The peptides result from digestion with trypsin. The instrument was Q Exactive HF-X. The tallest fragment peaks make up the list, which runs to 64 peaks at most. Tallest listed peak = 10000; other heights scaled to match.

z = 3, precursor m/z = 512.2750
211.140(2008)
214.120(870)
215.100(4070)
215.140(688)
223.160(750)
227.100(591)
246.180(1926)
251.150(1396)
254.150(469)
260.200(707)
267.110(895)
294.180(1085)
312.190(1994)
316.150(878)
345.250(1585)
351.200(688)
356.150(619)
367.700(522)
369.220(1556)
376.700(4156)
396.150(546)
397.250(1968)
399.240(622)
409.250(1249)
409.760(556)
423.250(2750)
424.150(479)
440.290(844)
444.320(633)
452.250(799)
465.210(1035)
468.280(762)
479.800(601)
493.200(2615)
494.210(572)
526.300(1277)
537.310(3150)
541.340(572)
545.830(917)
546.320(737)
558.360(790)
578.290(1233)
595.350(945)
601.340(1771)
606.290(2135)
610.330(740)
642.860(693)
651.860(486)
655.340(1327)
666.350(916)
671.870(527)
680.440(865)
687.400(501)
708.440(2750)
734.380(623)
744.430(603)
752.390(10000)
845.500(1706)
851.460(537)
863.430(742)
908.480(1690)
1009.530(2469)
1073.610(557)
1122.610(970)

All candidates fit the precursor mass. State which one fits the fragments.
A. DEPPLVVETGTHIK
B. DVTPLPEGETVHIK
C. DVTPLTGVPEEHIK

Candidate C: DVTPLTGVPEEHIK. Count the b and y ions that match: 2 for A, 8 for B and 13 for C.

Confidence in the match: 0.99
Peak labels:
b2	215.100
LT internal	215.140
PE internal	227.100
HI internal	251.150
GVP internal	254.150
y2	260.200
EH internal	267.110
TPL-H2O internal	294.180
TPL internal	312.190
b3	316.150
y6-H2O^2	367.700
y6^2	376.700
EEH internal	396.150
y3	397.250
PLTGV internal	468.280
PEEH internal	493.200
y4	526.300
y11-H2O^2	601.340
PEEHI internal	606.290
y11^2	610.330
y12-H2O^2	651.860
y5	655.340
b7-H2O	666.350
y6-H2O	734.380
y6	752.390
y7	851.460
y8	908.480
b10	1009.530
y10	1122.610